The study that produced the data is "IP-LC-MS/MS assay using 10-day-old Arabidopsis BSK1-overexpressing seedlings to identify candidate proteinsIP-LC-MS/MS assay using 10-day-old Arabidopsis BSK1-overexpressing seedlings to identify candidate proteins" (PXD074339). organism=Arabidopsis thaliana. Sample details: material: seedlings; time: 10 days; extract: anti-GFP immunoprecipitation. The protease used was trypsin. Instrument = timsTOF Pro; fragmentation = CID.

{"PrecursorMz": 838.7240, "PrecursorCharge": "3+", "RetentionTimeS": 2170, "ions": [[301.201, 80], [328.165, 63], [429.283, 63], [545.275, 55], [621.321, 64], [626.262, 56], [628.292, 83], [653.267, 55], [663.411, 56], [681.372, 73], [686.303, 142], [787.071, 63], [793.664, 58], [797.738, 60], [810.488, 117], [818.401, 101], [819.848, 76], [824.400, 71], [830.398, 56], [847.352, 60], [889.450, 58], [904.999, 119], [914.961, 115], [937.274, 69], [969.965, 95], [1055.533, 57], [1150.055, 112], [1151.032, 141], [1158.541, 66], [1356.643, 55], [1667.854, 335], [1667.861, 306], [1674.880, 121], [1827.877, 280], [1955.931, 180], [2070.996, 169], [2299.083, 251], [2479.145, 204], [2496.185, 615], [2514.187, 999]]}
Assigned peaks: y4 429.28; y12++ 621.32; y13 1356.64; y16 1667.85; y17 1827.88; y18 1955.93; y22 2299.08; y22++ 1150.06; b8 847.35; b11 1158.54; y18-NH3++ 969.97; parent 2514.19
Proposed peptides:
1) [Carbamidomethyl]-GTGTANQC[Carbamidomethyl]PTIDGGSETFSFKPGK (prob. 0.30)
Neutral mass: 2513.150 Da